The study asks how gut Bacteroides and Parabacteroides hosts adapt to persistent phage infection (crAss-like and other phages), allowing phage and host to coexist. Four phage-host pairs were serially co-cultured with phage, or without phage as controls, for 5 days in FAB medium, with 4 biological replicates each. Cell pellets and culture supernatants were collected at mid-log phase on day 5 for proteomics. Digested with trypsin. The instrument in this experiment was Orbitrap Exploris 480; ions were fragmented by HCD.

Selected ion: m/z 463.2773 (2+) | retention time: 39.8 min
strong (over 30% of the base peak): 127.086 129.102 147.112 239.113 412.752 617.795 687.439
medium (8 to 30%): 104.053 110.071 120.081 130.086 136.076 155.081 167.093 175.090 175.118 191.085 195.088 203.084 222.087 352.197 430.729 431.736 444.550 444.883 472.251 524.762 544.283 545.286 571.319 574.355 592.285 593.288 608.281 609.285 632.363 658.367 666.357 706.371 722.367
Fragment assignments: [(147.11, "y_1 +K"), (574.36, "y_5"), (687.44, "y_6 +L"), (412.75, "y_7^2+ +H"), (239.11, "b_2 +TH"), (352.20, "b_3 +L"), (666.36, "b_6 +INS"), (129.10, "y_1-18"), (130.09, "y_1-17"), (110.07, "immonium H")]
Sequence: THLINSIK, 0.99
Calculated mass: 924.5393 Da; Precursor mass error: +0.8 ppm; Share of listed intensity explained: 36%; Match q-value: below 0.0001; Residues whose order the peaks leave open: I4-S6